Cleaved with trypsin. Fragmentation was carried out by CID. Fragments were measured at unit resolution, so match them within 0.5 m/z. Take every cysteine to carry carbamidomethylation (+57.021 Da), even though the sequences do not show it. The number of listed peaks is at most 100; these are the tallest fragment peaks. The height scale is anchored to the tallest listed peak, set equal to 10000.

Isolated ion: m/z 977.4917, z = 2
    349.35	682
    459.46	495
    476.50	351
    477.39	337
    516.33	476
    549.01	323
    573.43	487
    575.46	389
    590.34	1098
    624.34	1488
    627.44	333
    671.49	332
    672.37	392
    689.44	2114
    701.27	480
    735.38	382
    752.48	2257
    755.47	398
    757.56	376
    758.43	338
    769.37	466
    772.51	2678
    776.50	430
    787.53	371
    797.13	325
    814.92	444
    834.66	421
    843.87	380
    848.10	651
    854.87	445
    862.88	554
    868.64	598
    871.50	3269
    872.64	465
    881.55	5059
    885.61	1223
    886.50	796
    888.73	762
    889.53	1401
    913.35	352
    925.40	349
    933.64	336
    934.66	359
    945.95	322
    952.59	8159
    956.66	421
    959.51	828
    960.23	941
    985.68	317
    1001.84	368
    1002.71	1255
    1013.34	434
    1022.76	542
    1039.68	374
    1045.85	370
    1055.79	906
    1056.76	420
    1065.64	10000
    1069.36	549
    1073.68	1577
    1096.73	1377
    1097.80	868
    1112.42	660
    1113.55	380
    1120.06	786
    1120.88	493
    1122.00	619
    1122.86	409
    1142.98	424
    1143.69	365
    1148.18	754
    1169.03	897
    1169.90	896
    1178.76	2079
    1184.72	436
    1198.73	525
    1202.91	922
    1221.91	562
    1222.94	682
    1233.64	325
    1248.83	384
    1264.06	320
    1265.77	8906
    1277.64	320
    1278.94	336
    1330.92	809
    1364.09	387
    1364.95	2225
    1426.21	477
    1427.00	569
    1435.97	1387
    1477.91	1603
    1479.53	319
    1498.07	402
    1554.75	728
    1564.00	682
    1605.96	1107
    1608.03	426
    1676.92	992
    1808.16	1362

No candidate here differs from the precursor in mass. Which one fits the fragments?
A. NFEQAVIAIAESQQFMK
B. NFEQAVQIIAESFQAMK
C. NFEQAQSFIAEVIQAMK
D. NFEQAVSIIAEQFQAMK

Answer: D
b and y ions with a match: 8 for A, 14 for B, 17 for C and 25 for D.

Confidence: 0.99
Peak assignments: 349.35 is y3; 459.46 is y4-H2O; 573.43 is b5-NH3; 590.34 is b5; 624.34 is y5; 671.49 is b6-H2O; 672.37 is b6-NH3; 689.44 is b6; 735.38 is y6-NH3; 752.48 is y6; 776.50 is b7; 871.50 is b8-H2O; 881.55 is y7; 889.53 is b8; 934.66 is y8-H2O; 952.59 is y8; 985.68 is b9-NH3; 1002.71 is b9; 1055.79 is b10-H2O; 1065.64 is y9; 1073.68 is b10; 1178.76 is y10; 1184.72 is b11-H2O; 1202.91 is b11; 1248.83 is y11-NH3; 1265.77 is y11; 1330.92 is b12; 1364.95 is y12; 1435.97 is y13; 1477.91 is b13; 1564.00 is y14; 1605.96 is b14; 1676.92 is b15; 1808.16 is b16